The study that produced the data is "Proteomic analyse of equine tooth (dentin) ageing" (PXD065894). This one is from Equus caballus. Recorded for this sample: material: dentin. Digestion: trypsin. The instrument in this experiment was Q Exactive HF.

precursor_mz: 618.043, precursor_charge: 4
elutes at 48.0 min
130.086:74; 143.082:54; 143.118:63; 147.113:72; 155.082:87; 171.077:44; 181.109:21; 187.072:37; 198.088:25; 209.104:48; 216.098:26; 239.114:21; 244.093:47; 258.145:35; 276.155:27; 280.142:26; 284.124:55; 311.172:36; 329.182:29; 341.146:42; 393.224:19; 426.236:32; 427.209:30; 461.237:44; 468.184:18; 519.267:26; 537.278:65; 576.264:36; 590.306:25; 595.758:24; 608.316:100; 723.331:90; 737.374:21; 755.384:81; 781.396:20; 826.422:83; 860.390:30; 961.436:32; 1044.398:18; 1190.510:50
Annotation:
- 147.113: y1 +K
- 276.155: y2 +E
- 461.237: y4 +NA
- 576.264: y5 +D
- 723.331: y6 +F
- 860.390: y7 +H
- 961.436: y8 +T
- 1190.510: y11 +GGD
- 595.758: y11++
- 216.098: b2 +(cam)-GT
- 329.182: b3 +L
- 537.278: b5 +AH
- 608.316: b6 +A
- 755.384: b7 +F
- 826.422: b8 +A
- 130.086: y1-NH3
- 258.145: y2-H2O
- 198.088: b2-H2O
- 311.172: b3-H2O
- 519.267: b5-H2O
- 590.306: b6-H2O
- 737.374: b7-H2O
- 155.082: int. PG
- 181.109: int. AH-CO
- 187.072: int. GE
- 209.104: int. AH
- 239.114: int. TH
- 244.093: int. GEG
- 280.142: int. AHA
- 284.124: int. PGE
- 341.146: int. PGEG
- 393.224: int. LAHA
- 427.209: int. AHAF
Assignment: (cam)-GTLAHAFAPGEGLGGDTHFDNAEK
Conf.: 75%
Precursor neutral mass: 2468.143 Da